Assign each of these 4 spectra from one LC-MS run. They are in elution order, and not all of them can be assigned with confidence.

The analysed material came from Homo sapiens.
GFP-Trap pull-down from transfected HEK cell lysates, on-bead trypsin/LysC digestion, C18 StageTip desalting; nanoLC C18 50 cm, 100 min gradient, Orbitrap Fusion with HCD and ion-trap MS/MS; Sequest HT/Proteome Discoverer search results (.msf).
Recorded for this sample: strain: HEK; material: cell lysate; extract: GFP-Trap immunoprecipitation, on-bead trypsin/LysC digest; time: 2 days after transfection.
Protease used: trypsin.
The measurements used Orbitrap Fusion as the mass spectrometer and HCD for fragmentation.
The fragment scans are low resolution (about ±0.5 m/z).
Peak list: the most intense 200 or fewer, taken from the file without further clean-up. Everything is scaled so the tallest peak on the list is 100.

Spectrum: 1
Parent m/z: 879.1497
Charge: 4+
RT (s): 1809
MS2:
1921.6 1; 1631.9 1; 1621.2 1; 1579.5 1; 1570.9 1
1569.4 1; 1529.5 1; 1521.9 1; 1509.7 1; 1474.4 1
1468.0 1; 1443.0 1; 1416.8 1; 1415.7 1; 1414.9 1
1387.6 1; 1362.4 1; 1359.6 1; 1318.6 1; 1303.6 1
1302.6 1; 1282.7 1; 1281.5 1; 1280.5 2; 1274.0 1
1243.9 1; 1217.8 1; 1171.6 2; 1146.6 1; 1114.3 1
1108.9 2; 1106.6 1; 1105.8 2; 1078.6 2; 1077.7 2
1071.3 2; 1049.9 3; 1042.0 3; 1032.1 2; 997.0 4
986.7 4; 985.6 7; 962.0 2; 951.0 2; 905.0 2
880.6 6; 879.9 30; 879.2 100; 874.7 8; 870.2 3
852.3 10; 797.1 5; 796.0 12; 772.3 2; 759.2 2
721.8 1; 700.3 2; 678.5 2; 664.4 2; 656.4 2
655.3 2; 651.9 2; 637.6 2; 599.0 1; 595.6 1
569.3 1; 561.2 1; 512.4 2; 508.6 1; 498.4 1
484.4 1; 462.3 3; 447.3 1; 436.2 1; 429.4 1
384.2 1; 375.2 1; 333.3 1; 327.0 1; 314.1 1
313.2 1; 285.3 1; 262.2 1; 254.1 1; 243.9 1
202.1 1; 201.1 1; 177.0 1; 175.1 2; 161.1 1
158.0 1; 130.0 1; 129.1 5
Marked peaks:
158.0	y1-NH3
161.1	a2
175.1	y1
285.3	b3-H2O
375.2	y3
462.3	y4
484.4	y9²⁺
599.0	b16³⁺
651.9	b12²⁺
655.3	b6
664.4	y6
700.3	y18³⁺
772.3	b14²⁺
796.0	y14²⁺
874.7	precursor-H2O⁴⁺
962.0	b17²⁺
985.6	y17²⁺
1042.0	y27³⁺
1049.9	y18²⁺
1105.8	y19²⁺
1274.0	b22²⁺
1302.6	b12
1303.6	b12 13C
1387.6	a13
1415.7	b13
Peptide call: STNSHQSSTENELKYSEPRPWSSTDSDSSLR at M+1 (95%)
Modifications: none | Share of listed intensity explained: 22% | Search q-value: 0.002 | Source protein: R3H domain-containing protein 1 (R3HDM1, Q15032) | Species: Homo sapiens | Neutral mass: 3512.570 Da (M+1 peak) | Residues whose order the peaks leave open: S1-S4, H5-Q6, S7-E12, Y15-S16, P18-S22, S23-D25, S26-D27, S29-L30

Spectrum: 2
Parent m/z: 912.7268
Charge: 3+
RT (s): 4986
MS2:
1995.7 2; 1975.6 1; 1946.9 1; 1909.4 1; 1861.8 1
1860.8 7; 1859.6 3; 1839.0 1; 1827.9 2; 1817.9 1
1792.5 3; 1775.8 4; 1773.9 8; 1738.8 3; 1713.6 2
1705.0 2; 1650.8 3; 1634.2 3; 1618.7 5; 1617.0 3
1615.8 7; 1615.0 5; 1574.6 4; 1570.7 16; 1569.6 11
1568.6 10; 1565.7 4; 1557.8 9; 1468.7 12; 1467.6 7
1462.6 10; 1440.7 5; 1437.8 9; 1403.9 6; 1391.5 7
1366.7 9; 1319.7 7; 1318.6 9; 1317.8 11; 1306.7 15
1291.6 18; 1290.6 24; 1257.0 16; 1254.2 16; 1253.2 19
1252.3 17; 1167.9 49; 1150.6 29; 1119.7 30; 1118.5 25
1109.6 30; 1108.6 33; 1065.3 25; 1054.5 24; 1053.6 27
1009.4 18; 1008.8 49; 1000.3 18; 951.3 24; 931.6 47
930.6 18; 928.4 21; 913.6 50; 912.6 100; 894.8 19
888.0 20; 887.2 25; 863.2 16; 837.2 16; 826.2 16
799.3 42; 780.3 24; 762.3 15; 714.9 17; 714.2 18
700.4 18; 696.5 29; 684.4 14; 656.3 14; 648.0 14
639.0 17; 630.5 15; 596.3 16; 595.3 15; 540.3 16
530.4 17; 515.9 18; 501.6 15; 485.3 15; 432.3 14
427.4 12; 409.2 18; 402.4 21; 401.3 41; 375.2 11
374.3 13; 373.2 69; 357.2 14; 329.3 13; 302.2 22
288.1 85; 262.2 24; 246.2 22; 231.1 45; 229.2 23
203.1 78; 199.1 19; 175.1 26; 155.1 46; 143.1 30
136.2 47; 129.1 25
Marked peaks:
175.1	y1
203.1	a2
231.1	b2
262.2	y2
288.1	b3
373.2	a4
401.3	b4
409.2	y3
595.3	y5
696.5	y6
799.3	y7
928.4	y8
931.6	y17²⁺
1053.6	y19²⁺
1118.5	y20²⁺
1167.9	y21²⁺
1253.2	y23²⁺
1366.7	y12
1570.7	y14
1861.8	y17
Peptide call: VMGIVENMSGFTCPHCTECTSVFSR at M+1 (70%); else VMGIVEN[+0.9840]MSGFTCPHCTECTSVFSR (10%)
Either deamidation, or the instrument picked a heavier isotope.
Neutral mass: 2735.159 Da (M+1 peak)

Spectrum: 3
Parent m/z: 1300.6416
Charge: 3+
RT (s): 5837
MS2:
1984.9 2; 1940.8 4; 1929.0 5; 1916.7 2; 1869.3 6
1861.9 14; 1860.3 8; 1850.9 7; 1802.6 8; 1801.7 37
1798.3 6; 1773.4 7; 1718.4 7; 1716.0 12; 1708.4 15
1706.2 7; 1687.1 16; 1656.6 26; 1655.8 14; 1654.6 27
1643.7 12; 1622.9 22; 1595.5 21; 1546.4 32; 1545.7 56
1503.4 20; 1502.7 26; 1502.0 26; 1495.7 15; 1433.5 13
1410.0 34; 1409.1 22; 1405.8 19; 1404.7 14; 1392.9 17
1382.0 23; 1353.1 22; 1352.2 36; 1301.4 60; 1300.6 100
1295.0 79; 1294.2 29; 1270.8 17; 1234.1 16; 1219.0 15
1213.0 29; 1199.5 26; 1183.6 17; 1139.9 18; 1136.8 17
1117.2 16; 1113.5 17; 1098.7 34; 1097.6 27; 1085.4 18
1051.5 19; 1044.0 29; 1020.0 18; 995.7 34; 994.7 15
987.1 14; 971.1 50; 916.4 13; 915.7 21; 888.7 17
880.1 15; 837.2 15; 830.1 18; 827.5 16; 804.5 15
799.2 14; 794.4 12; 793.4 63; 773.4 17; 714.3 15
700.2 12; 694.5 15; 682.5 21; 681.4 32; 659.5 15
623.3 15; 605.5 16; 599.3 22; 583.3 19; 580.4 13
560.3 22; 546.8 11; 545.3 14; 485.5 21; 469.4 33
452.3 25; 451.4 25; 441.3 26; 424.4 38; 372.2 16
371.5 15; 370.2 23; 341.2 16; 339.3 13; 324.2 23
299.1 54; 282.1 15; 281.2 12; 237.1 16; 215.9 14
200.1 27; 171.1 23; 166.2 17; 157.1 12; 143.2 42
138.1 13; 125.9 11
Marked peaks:
157.1	y1-H2O
200.1	b2
281.2	b3-H2O
282.1	b3-NH3
299.1	b3
452.3	b5-NH3
469.4	b5
560.3	y4
659.5	y5
773.4	y6
888.7	y7
971.1	y17²⁺
1213.0	y22²⁺
1270.8	y23²⁺
1295.0	precursor-H2O³⁺
1352.2	y24²⁺
1405.8	y12
1409.1	y25²⁺
1502.0	y26²⁺
1545.7	y27²⁺
1595.5	y28²⁺
1801.7	y32²⁺
1850.9	y33²⁺
1940.8	y17
Peptide call: QAVGIQNVSWNYDQSAVVATLHLSEATEN[Deamidated]NVAWQR (40%); else QAVGIQNVSWNYDQ[Deamidated]SAVVATLHLSEATENNVAWQR (40%)
These differ only in where the modification sits.
Source protein: Ubiquinone biosynthesis monooxygenase COQ6, mitochondrial (COQ6, Q9Y2Z9) | Species: Homo sapiens | Neutral mass: 3898.903 Da

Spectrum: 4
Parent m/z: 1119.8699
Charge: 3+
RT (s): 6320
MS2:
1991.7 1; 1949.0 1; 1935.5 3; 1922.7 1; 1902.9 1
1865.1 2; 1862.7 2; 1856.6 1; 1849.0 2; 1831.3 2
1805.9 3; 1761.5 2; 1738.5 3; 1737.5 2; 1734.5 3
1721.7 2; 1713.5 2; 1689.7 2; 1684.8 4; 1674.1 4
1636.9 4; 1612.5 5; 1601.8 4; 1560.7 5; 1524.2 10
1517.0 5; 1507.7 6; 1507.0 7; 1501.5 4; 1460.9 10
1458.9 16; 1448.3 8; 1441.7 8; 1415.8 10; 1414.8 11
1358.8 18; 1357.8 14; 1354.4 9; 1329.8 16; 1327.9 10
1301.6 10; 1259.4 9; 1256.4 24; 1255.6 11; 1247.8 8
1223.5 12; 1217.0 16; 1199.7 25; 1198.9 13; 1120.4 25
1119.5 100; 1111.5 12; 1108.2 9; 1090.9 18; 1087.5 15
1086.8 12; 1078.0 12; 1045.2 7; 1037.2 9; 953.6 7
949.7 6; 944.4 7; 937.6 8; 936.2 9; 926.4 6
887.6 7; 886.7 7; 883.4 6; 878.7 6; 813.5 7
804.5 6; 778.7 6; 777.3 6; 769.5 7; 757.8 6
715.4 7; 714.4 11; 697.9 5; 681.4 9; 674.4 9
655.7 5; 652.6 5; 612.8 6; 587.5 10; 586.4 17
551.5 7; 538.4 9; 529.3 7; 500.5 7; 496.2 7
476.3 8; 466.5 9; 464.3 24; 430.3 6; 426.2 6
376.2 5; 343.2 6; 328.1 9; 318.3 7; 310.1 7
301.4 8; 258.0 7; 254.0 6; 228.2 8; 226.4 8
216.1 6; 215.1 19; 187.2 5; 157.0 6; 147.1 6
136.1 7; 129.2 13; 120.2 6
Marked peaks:
120.2	imm. F
129.2	y1-H2O
136.1	imm. Y
147.1	y1
187.2	a2
215.1	b2
310.1	y2
328.1	b3
464.3	y4
529.3	b5
674.4	y6
697.9	y12²⁺
813.5	b21³⁺
886.7	y22³⁺
887.6	y15²⁺
944.4	y16²⁺
1086.8	y28³⁺
1198.9	y20²⁺
1247.8	y11
1255.6	y21²⁺
1357.8	y23²⁺
1414.8	y24²⁺
1507.7	y13
1524.2	b27²⁺
1636.9	y14
Peptide call: VDLNSNGFICDYELHELFKEANMPLPGYK at M+1 (65%); else VDLNSN[+0.9840]GFICDYELHELFKEANMPLPGYK (25%)
Either deamidation, or the instrument picked a heavier isotope.
Source protein: Plastin-3 (PLS3, P13797) | Species: Homo sapiens | Neutral mass: 3356.588 Da (M+1 peak)